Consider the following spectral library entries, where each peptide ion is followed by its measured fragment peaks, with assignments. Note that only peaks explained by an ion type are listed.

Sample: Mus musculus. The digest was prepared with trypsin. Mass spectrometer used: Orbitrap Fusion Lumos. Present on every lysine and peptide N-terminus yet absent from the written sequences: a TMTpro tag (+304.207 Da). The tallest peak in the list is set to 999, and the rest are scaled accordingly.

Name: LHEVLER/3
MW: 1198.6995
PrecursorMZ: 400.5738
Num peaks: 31
110.071 999 imm. H
112.087 24 imm. R-NH3
158.092 56 y1-NH3
175.119 310 y1
185.164 33 int. VL-CO
201.123 57 int. EV-CO
213.159 27 int. VL
215.138 41 int. LE-CO
229.118 49 int. EV
239.113 33 int. HE-CO
243.133 54 int. LE
249.098 22 int. HE-H2O
267.108 41 int. HE
287.134 71 y2-NH3
304.161 67 y2
305.214 301 tag ion
324.191 16 int. EVL-H2O
342.202 13 int. EVL
348.166 18 int. HEV-H2O
366.176 18 int. HEV
390.303 281 a1
417.244 169 y3
418.298 772 b1
499.286 14 y4-NH3
516.312 248 y4
527.361 128 a2
555.356 234 b2
627.343 62 y5-H2O
645.354 304 y5
684.398 114 b3
782.413 137 y6
Certainty: 0.99

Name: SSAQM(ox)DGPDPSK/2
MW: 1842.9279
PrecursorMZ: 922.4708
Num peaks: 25
305.213 68 tag ion
392.245 110 b1
451.284 23 a2
451.318 172 y1
479.277 57 b2
522.319 48 a3
538.352 39 y2
550.313 112 b3
635.402 999 y3
650.377 33 a4
678.371 164 b4
750.432 24 y4
761.409 41 b5-CH4SO
825.401 46 b5
847.478 65 y5
876.433 293 b6-CH4SO
904.500 356 y6
933.453 35 b7-CH4SO
940.431 154 b6
997.451 34 b7
1019.531 58 y7
1102.561 38 y8-CH4SO
1145.532 370 b9-CH4SO
1209.529 243 b9
1301.659 31 y10-CH4SO
Certainty: 0.99

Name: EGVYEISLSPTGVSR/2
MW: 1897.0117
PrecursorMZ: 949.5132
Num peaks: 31
112.087 152 imm. R-NH3
158.092 197 y1-NH3
175.118 738 y1
245.123 161 y2-NH3
256.128 146 int. PTG
293.112 174 int. YE
305.213 582 tag ion
355.196 261 int. PTGV
406.261 366 a1
418.239 269 y4
434.256 999 b1
442.230 177 int. PTGVS
491.277 673 b2
562.351 568 a3
590.346 917 b3
599.313 319 y6-NH3
616.339 445 y6
686.349 391 y7-NH3
703.371 550 y7
753.410 640 b4
816.453 252 y8
882.449 839 b5
903.487 525 y9
995.534 379 b6
1016.569 577 y10
1064.552 168 b7-H2O
1082.563 264 b7
1145.617 157 y11
1177.644 204 b8-H2O
1308.665 372 y12
1464.763 405 y14
Certainty: 0.99

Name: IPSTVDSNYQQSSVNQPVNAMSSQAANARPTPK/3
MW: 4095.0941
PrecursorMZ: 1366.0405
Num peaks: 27
201.123 32 int. TV
305.214 242 tag ion
311.172 52 int. PVN
382.208 40 int. PVNA
390.303 324 a1
418.298 999 b1
500.233 57 int. PSTVD
548.373 153 y2
602.382 63 b3
703.429 74 b4
746.471 95 y4
766.426 54 y12^2+
802.498 136 b5
917.526 107 b6
973.609 80 y6
1078.069 87 y18-NH3^2+
1087.662 66 y7
1118.603 85 b8
1158.693 71 y8
1229.731 74 y9
1281.666 81 b9
1409.726 75 b10
1444.816 91 y11
1531.847 112 y12
1662.875 50 y13
1733.931 52 y14
2044.099 143 y17
Certainty: 0.99

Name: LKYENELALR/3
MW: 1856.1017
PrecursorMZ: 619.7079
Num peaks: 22
136.075 79 imm. Y
158.092 112 y1-NH3
175.118 913 y1
271.175 221 y2-NH3
288.202 121 y2
305.213 312 tag ion
390.302 173 a1
418.297 420 b1
425.801 217 b2^2+
472.323 501 y4
571.857 214 b4^2+
614.031 203 p-NH3^3+
628.877 380 b5^2+
715.407 453 y6
844.448 212 y7
1007.510 340 y8
1013.659 199 b3
1385.786 999 b6
1439.813 451 y9
1498.870 509 b7
1552.888 235 b8-NH3
1569.907 853 b8
Certainty: 0.99